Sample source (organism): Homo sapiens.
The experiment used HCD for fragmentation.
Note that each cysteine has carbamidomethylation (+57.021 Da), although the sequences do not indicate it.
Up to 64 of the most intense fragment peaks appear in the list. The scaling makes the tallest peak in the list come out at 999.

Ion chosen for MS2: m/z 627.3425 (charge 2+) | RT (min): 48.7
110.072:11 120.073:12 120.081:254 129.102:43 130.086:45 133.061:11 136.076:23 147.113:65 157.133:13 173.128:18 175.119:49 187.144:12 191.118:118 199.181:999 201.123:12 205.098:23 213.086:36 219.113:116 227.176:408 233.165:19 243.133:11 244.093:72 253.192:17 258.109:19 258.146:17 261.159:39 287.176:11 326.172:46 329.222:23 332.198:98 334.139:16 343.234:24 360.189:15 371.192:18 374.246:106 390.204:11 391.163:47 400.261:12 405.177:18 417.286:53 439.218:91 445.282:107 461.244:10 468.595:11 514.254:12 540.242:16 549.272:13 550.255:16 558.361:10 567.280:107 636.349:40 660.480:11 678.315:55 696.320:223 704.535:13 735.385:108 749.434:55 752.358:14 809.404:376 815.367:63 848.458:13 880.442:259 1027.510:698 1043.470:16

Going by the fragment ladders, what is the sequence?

From precursor m/z 627.3425 and charge 2+, the neutral mass comes to 1252.670 Da.

y series from the C-terminal end, starting value H2O + H+ (19.018):
y1 147.113: +128.095 = K
y3 439.218: +292.105 = possibly E + Y (order not shown)
y4 567.280: +128.062 = Q
y5 696.320: +129.040 = E
y6 809.404: +113.084 = L/I
y7 880.442: +71.038 = A
y8 1027.510: +147.068 = F
Going from the last y ion to the whole peptide (MH+): 226.17 = a mass that would fit L/I + L/I

b ladder, read from the N-terminal end, beginning with a proton (1.007):
b2 227.176: +226.169 = a mass that would fit L/I + L/I
b3 374.246: +147.070 = F
b4 445.282: +71.036 = A
b5 558.361: +113.079 = L/I

Reading, N- to C-terminus: [226.169]FALEQ[292.105]K (unresolved stretches are given as masses). L is written for L/I.

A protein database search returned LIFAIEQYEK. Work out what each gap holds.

226.169: LI, 226.168 by calculation
292.105: YE, 292.106 by calculation
Peptide mass: 1252.670 Da (calculated).

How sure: 99%
What each peak is: 120.081 immonium F; 129.102 y1-H2O; 130.086 y1-NH3; 136.076 immonium Y; 147.113 y1; 191.118 FA-CO internal; 199.181 a2; 219.113 FA internal; 227.176 b2; 233.165 IF-CO internal; 243.133 IE internal; 258.109 EQ internal; 258.146 y2-H2O; 261.159 IF internal; 332.198 IFA internal; 371.192 IEQ internal; 374.246 b3; 417.286 a4; 439.218 y3; 445.282 b4; 514.254 y8++; 549.272 y4-H2O; 550.255 y4-NH3; 558.361 b5; 567.280 y4; 678.315 y5-H2O; 696.320 y5; 809.404 y6; 880.442 y7; 1027.510 y8